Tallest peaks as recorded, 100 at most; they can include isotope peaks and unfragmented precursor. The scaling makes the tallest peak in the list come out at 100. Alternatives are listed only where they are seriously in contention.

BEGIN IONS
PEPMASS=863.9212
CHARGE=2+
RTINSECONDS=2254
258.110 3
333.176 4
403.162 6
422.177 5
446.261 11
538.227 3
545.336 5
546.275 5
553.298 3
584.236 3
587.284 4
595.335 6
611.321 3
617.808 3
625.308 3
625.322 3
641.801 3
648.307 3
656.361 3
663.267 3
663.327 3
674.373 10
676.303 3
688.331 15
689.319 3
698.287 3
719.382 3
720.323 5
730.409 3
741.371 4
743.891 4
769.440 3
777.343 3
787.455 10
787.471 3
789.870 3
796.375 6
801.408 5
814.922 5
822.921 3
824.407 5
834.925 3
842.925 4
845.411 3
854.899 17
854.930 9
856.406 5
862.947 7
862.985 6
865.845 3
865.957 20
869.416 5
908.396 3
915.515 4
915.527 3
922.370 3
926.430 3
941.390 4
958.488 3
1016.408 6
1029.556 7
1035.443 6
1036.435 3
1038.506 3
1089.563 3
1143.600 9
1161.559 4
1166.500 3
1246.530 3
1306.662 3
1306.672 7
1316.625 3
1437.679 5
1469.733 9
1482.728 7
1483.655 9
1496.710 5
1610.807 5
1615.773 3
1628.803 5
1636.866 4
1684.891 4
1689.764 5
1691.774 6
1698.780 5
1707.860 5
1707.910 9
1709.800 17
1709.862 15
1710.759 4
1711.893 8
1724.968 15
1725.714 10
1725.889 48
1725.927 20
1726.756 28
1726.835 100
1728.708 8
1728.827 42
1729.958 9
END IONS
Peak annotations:
ion	m/z
y3 +GEK	333.176
y4 +L	446.261
y5 +V	545.336
y6 +E	674.373
y7 +L	787.455
y8 +Q	915.515
y9 +N	1029.556
y10 +N	1143.600
y11 +Y	1306.662
y12 +Y	1469.733
b2 +EQ	258.110
b4 +YY	584.236
b5 +N	698.287
y6-H2O	656.361
y7-H2O	769.440
b3-H2O	403.162
b7-H2O	922.370
b8-H2O	1035.443
precursor-H2O^2+	854.899
precursor	1726.835
Suggested sequence: EQYYNNQLEVLGEK
Confidence in the match: very strong, 99%
Modifications: none
Calculated mass: 1725.8210 Da
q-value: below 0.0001
Protein match: Bifunctional chorismate mutase/prephenate dehydratase (D1632_09090, A0A3M7LE03)
Position in protein: 183-196
Observed mass: 1725.828 Da
Residues the ladder does not order: E1-Q2, G12-K14

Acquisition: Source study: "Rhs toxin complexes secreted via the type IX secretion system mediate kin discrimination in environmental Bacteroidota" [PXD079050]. Origin (species): Chryseobacterium nematophagum. Sample conditions: material: culture supernatant (secreted proteins); time: overnight culture; extract: TCA precipitation. Peptides were produced with trypsin as the protease. MS used: timsTOF HT.